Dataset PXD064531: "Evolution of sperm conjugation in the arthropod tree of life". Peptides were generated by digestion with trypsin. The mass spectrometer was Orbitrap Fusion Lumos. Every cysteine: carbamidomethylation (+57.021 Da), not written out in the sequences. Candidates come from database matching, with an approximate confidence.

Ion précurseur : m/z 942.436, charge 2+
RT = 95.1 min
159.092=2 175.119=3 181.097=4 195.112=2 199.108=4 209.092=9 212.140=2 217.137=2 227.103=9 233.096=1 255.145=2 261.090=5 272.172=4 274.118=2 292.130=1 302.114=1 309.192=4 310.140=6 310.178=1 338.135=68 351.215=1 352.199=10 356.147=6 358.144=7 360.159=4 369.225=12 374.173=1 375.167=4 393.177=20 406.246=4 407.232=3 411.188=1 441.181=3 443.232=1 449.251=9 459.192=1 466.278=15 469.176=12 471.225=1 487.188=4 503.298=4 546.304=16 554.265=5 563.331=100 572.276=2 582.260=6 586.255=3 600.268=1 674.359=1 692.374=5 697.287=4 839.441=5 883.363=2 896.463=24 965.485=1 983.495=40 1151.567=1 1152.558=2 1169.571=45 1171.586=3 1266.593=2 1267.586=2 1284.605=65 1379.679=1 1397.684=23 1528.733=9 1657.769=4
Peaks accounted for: y1 175.12, y2 272.17, y3 369.23, y4 466.28, y5 563.33, y6 692.37, y7 839.44, y8 896.46, y9 983.50, y10 1169.57, y11 1284.61, y12 1397.68, y13 1528.73, y14 1657.77, b2 227.10, b3 356.15, b4 487.19, b5 600.27, y2-NH3 255.15, y3-H2O 351.22, y3-NH3 352.20, y4-NH3 449.25, y5-NH3 546.30, y6-H2O 674.36, y9-H2O 965.49, y10-H2O 1151.57, y10-NH3 1152.56, y11-H2O 1266.59, y11-NH3 1267.59, y12-H2O 1379.68, b2-H2O 209.09, b3-H2O 338.14, b4-H2O 469.18, b5-H2O 582.26, b6-H2O 697.29, b7-H2O 883.36, a2 199.11, a4 459.19, a5 572.28, internal-PP 195.11, internal-EM-CO 233.10, internal-EM 261.09, internal-WS 274.12, internal-SGF 292.13, internal-DW 302.11, internal-PEM 358.14, internal-MID 360.16, internal-EMI 374.17, internal-PEMI 471.23, internal-PEMID 586.26, immonium W 159.09
Peptide call: EPEMIDWSGFEPPPPR (99%)
PTMs: none
Chemical formula: C86H122N20O26S
Calculated mass: 1882.8560 Da
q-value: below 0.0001
From protein: Uncharacterized protein (g.33582, A0A1B6FRK8)
Protein positions: 30-45
Precursor neutral mass: 1882.857 Da